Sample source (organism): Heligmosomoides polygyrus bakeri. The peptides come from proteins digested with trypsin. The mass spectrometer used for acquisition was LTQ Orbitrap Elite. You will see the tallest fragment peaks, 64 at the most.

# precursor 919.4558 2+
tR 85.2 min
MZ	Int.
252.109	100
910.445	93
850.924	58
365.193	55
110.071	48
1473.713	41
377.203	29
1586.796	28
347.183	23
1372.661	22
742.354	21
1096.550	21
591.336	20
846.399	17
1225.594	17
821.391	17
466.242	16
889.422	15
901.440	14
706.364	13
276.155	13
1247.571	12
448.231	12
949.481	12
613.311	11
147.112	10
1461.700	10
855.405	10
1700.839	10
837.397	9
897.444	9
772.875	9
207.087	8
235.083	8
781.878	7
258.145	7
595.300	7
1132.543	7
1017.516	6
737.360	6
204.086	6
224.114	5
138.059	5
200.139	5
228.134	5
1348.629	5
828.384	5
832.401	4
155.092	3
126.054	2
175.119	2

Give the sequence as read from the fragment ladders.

Precursor record: m/z 919.4558 | charge 2+ | neutral mass 1836.897 Da.

In the y series, reading runs from the C-terminus and begins at water plus a proton (19.018):
y1 147.112: +128.094 = K
y2 276.155: +129.043 = E
y3 377.203: +101.048 = T
y5 591.336: +214.133 = possibly L/I + T (order not shown)
y6 706.364: +115.028 = D
y7 821.391: +115.027 = D
y8 949.481: +128.090 = K
y9 1096.550: +147.069 = F
y10 1225.594: +129.044 = E
y11 1372.661: +147.067 = F
y12 1473.713: +101.052 = T
y13 1586.796: +113.083 = L/I
y14 1700.839: +114.043 = N
Interval from the last y ion to the full peptide (MH+): 137.07 = H

We read the b series from the N-terminus, starting from a proton (1.007):
b2 252.109: +251.102 = possibly H + N (order not shown)
b3 365.193: +113.084 = L/I
b4 466.242: +101.049 = T
b5 613.311: +147.069 = F
b6 742.354: +129.043 = E
b7 889.422: +147.068 = F
b8 1017.516: +128.094 = K
b9 1132.543: +115.027 = D
b10 1247.571: +115.028 = D
b11 1348.629: +101.058 = T
b12 1461.700: +113.071 = L/I
From the final b ion to the full peptide (MH+, water subtracted): 358.19 = an unread stretch

With a calculated mass of 1836.889 Da, HNITFEFKDDTLTEK is the matched peptide. The mass differences alone cannot distinguish L from I.

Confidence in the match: 0.99
Peak identities:
- b2, 252.109
- precursor-H2O^2, 910.445
- y14^2, 850.924
- b3, 365.193
- immonium H, 110.071
- y12, 1473.713
- y3, 377.203
- y13, 1586.796
- b3-H2O, 347.183
- y11, 1372.661
- b6, 742.354
- y9, 1096.550
- y5, 591.336
- b14^2, 846.399
- y10, 1225.594
- y7, 821.391
- b4, 466.242
- b7, 889.422
- y6, 706.364
- y2, 276.155
- b10, 1247.571
- b4-H2O, 448.231
- y8, 949.481
- b5, 613.311
- y1, 147.112
- b12, 1461.700
- y14, 1700.839
- b14-H2O^2, 837.397
- b13-H2O^2, 772.875
- b2-NH3, 235.083
- b13^2, 781.878
- y2-H2O, 258.145
- b5-H2O, 595.300
- b9, 1132.543
- b8, 1017.516
- y12^2, 737.360
- a2, 224.114
- NI-CO internal, 200.139
- NI internal, 228.134
- b11, 1348.629